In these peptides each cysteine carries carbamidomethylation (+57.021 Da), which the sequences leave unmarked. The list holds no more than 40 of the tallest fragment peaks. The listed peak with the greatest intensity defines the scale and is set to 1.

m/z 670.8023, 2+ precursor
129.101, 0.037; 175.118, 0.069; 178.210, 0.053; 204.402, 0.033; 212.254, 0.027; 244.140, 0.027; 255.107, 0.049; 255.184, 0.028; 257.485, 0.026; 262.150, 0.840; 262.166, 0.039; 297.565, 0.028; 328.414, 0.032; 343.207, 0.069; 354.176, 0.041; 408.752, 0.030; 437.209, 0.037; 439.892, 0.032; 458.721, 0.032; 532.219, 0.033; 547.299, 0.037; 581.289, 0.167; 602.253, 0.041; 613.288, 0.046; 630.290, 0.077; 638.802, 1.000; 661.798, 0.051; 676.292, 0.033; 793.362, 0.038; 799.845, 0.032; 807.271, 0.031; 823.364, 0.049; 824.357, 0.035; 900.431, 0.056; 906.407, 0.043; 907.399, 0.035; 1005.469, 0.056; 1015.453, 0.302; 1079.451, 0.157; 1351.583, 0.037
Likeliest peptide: DRVM(ox)FQGNDSR, probability 99%
Mods: oxidation on M4; Elemental formula: C53H85N19O20S; Mass error: -2.9 ppm; Matched intensity: 80%; Cleavages seen: 6 of 10; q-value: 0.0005; Source protein: Glucosamine-6-phosphate deaminase (nagB, A5FB65); Organism: Flavobacterium johnsoniae; Precursor neutral mass: 1339.590 Da; Residues the ladder does not order: R2-M4, G7-D9
Matched peaks: 175.118 y1, 244.140 a2, 255.107 b2-NH3, 262.150 y2, 343.207 a3, 354.176 b3-NH3, 581.289 y10-CH4SO^2, 613.288 y10^2, 638.802 precursor-CH4SO^2, 661.798 precursor-H2O^2, 676.292 y6, 793.362 b6, 823.364 y7, 900.431 b8-CH4SO, 906.407 y8-CH4SO, 1005.469 y9-CH4SO, 1015.453 b9-CH4SO, 1079.451 b9

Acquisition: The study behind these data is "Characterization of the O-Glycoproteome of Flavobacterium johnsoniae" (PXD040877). Sample organism: Flavobacterium johnsoniae UW101. Conditions of this sample: strain: UW101; extract: SDS-PAGE gel bands, trypsin digest. For digestion, trypsin was used. MS instrument: Orbitrap Fusion Lumos.